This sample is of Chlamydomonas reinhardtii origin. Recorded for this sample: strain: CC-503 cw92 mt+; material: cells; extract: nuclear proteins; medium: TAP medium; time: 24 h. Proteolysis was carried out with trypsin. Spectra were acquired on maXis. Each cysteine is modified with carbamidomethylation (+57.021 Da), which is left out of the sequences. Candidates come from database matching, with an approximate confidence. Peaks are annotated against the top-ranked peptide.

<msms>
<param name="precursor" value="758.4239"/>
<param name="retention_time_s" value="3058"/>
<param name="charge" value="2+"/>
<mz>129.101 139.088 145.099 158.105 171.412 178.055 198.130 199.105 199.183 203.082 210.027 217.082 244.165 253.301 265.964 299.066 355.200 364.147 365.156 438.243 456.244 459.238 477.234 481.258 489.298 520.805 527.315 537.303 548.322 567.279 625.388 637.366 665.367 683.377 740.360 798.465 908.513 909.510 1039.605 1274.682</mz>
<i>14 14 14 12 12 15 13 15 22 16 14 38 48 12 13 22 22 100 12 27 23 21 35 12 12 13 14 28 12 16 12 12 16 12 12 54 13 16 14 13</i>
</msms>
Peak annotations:
ion	m/z
y1-H2O	129.101
b2	217.082
y2	244.165
b3	364.147
PEKT internal	456.244
b4	477.234
y7	798.465
y8-H2O	908.513
y8-NH3	909.510
y9	1039.605
Interpretation: TDFLIQPEKTVPK
Confidence: 90%
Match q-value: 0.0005
Source protein: Uncharacterized protein (CHLRE_03g172950v5, A0A2K3DX78)
Observed mass: 1514.833 Da
Order not shown by the fragments: T1-D2, I5-Q6, P7-V11, P12-K13